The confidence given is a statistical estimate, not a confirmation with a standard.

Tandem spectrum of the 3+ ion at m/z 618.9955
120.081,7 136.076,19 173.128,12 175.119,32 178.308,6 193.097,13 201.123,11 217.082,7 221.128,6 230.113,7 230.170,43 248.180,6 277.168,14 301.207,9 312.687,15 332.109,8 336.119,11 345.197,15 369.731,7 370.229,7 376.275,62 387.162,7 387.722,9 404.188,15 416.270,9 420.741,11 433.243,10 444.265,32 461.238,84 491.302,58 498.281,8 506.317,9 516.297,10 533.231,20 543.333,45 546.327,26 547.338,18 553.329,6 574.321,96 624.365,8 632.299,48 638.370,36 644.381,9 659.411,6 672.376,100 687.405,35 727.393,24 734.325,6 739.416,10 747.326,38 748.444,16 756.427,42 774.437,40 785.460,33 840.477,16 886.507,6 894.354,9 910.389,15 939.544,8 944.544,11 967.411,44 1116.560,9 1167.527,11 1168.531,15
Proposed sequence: [+229.1629]-DVVELTDDTFDK[+229.1629]
Confidence in the match: 0.99
Molecular formula: C76[13C]8H133N15[15N]2O29
Backbone bonds with an ion: 10 of 11
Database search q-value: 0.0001
From protein: Protein disulfide-isomerase A6 (Pdia6, Q922R8)
Species: Mus musculus
Fragment ions:
120.081,7(imm(F)) 136.076,19(?) 173.128,12(?) 175.119,32(?) 178.308,6(?) 193.097,13(?) 201.123,11(?) 217.082,7(?) 221.128,6(?) 230.113,7(?) 230.170,43(whole tag) 248.180,6(?) 277.168,14(?) 301.207,9(?) 312.687,15(?) 332.109,8(internal-TDD) 336.119,11(?) 345.197,15(b1+) 369.731,7(?) 370.229,7(?) 376.275,62(y1+) 387.162,7(?) 387.722,9(?) 404.188,15(?) 416.270,9(a2+) 420.741,11(?) 433.243,10(?) 444.265,32(b2+) 461.238,84(?) 491.302,58(y2+) 498.281,8(?) 506.317,9(?) 516.297,10(?) 533.231,20(?) 543.333,45(b3+) 546.327,26(?) 547.338,18(?) 553.329,6(?) 574.321,96(?) 624.365,8(?) 632.299,48(?) 638.370,36(y3+) 644.381,9(a4+) 659.411,6(?) 672.376,100(b4+) 687.405,35(?) 727.393,24(?) 734.325,6(?) 739.416,10(y4+) 747.326,38(?) 748.444,16(?) 756.427,42(?) 774.437,40(?) 785.460,33(b5+) 840.477,16(?) 886.507,6(b6+) 894.354,9(?) 910.389,15(?) 939.544,8(?) 944.544,11(?) 967.411,44(?) 1116.560,9(b8+) 1167.527,11(?) 1168.531,15(?)
Apparently also in the isolation window: [+229.1629]-AC[+57.0215]LISLGYDVENDR, 3+, precursor 618.65. Ions: y1+ 175.119, y3+ 404.188, b2+ 461.238, y4+ 533.231, b3+ 574.321, y5+ 632.299, b4+ 687.405, y6+ 747.326, b5+ 774.437, y7+ 910.389, b7+ 944.544, y8+ 967.411, y10+ 1167.527

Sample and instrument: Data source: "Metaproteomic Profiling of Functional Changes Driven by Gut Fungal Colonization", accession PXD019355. The sample material stems from Mus musculus. Conditions of this sample: material: jejunal tissue. Proteolysis: trypsin. Mass spectrometer Orbitrap Fusion Lumos, fragmentation HCD.